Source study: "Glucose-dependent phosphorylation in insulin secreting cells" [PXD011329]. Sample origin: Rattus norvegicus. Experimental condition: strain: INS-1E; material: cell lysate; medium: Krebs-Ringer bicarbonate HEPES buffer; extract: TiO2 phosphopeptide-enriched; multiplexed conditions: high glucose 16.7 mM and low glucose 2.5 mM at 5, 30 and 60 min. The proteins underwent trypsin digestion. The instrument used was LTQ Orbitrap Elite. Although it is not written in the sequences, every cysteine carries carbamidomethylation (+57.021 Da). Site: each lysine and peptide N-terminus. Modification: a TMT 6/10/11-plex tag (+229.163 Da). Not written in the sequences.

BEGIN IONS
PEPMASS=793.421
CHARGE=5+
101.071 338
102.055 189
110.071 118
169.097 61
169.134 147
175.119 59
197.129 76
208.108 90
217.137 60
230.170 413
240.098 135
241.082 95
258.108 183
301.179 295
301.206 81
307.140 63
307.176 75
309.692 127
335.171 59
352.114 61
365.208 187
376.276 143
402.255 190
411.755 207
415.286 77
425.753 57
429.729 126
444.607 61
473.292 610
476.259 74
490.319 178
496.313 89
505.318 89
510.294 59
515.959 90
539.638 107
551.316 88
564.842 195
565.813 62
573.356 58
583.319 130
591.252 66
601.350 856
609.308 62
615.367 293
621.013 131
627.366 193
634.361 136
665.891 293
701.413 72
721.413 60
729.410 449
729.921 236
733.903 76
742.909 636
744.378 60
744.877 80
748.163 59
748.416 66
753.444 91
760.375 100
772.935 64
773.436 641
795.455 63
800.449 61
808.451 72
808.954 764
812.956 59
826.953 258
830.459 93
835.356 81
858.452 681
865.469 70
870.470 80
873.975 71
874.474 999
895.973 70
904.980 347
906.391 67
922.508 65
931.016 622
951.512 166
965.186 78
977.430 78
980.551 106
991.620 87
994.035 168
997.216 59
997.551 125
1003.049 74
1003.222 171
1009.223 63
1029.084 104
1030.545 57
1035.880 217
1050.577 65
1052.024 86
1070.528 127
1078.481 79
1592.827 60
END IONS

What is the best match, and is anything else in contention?
ATAQQEPDGKPASS(ph)PVIMASQTTHKEEK
Match confidence: probable

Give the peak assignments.
874.474 y11²⁺; 601.350 b4; 808.954 y10²⁺; 858.452 b6; 773.436 y9²⁺; 742.909 b10²⁺; 931.016 y12²⁺; 473.292 b3; 729.410 b5; 230.170 whole tag; 904.980 b14-H3PO4²⁺; 101.071 immonium Q; 665.891 y7²⁺; 615.367 y6²⁺; 826.953 b12²⁺; 729.921 y8²⁺; 1035.880 y22³⁺; 564.842 y5²⁺; 627.366 int PDGK; 402.255 b2; 102.055 immonium E; 258.108 int QE; 169.134 int PV-CO; 376.276 y1; 634.361 y3; 240.098 int QE-H2O; 621.013 y12³⁺; 583.319 y11³⁺; 1070.528 b8; 110.071 immonium H; 539.638 y10³⁺; 980.551 y13²⁺; 1029.084 y14²⁺; 830.459 a6; 515.959 y9³⁺; 505.318 y2; 496.313 y4²⁺; 991.620 y4; 1052.024 b16²⁺; 301.206 b1; 870.470 b13²⁺; 965.186 y20³⁺; 415.286 int GK; 197.129 int PV; 733.903 b10-H2O²⁺; 1003.049 b16-H3PO4²⁺; 701.413 a5; 865.469 y11-H2O²⁺; 922.508 y12-NH3²⁺; 795.455 int PDGKPA; 169.097 int PA; 800.449 y10-NH3²⁺; 721.413 y8-NH3²⁺; 573.356 a4

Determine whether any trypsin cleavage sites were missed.
1 missed: after K25.